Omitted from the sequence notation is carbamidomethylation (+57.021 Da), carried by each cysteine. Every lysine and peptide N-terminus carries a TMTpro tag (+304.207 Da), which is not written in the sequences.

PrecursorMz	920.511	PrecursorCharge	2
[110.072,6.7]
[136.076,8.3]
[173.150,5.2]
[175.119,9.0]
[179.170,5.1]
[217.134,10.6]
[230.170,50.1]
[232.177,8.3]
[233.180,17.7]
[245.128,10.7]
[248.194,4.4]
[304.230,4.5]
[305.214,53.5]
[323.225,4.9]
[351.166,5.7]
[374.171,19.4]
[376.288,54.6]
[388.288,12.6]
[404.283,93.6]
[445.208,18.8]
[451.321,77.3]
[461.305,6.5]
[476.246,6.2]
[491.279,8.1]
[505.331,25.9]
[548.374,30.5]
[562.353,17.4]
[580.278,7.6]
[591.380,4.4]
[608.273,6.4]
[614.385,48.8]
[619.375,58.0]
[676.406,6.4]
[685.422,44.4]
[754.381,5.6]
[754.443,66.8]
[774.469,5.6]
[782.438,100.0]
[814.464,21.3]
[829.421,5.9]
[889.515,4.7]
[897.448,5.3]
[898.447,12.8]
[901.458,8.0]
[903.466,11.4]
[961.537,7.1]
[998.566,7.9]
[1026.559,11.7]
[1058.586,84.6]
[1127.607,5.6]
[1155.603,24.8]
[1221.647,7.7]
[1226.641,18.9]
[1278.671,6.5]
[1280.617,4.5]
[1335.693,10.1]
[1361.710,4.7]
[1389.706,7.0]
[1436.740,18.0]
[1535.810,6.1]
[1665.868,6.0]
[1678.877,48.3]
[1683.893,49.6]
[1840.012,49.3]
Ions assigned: 782.438 is b5 | 404.283 is b1 | 1058.586 is y6 | 451.321 is y1 | 754.443 is a5 | 619.375 is b4 | 376.288 is a1 | 305.214 is whole tag | 1840.012 is precursor | 614.385 is y2 | 685.422 is y3 | 505.331 is b2 | 1155.603 is b8 | 814.464 is y4 | 374.171 is internal PFE | 1226.641 is b9 | 445.208 is internal PFEA | 1436.740 is y10 | 562.353 is b3 | 1026.559 is b7 | 245.128 is internal PF | 217.134 is internal PF-CO | 1335.693 is y9 | 136.076 is immonium Y | 998.566 is a7 | 1221.647 is y7 | 961.537 is y5 | 1389.706 is b10 | 1278.671 is y8 | 608.273 is internal PFEAY | 1127.607 is a8 | 1361.710 is a10 | 591.380 is a4
Top candidate: VTGGYPFEAYK
Confidence in the match: 99%
Formula: C75[13C]14H132N14[15N]4O23
Explained intensity: 73%
Species: Homo sapiens
Residues the ladder does not order: none

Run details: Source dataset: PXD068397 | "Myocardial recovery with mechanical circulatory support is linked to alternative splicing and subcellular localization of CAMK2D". Species of origin: Homo sapiens. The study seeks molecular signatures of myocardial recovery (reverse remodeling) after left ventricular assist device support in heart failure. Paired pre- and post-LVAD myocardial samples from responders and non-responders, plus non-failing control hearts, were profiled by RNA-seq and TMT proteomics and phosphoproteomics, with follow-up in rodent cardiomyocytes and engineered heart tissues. Digestion: trypsin. The data come from Q Exactive HF-X. These are deconvoluted peaks, so an ion of higher charge, the precursor included, can appear at its 1+ m/z.